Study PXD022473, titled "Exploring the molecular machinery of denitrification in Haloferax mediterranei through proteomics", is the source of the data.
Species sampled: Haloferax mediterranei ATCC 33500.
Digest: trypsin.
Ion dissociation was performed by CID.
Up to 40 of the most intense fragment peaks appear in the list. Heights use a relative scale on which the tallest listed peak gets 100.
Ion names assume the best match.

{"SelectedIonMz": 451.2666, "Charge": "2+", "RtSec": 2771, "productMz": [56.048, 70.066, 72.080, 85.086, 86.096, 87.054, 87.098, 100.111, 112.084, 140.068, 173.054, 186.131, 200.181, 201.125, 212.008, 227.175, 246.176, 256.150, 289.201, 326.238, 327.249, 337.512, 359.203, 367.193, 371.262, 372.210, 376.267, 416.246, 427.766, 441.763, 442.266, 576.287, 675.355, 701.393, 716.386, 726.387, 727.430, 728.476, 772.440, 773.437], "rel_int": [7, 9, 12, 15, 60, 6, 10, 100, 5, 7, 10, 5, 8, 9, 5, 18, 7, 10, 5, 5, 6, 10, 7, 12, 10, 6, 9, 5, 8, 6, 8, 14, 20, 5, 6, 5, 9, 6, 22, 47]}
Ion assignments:
mz,ion
72.080,immonium V
86.096,immonium L/I
87.098,immonium L/I M+1
227.175,b2
326.238,b3
442.266,precursor-H2O^2
576.287,y4
675.355,y5
727.430,b6
Proposed sequence: LLVC[Carbamidomethyl]QIR (prob. 0.90)
PTMs: carbamidomethylation on C4 | Chemical formula: C39H72N12O10S | Theoretical neutral mass: 900.5215 Da | Mass error: -3.2 ppm | Explained intensity: 29% | Source protein: Lanthionine synthetase (lanM, I3R9P1) | Residues: 227-233 | Species: Haloferax mediterranei | Neutral mass: 900.519 Da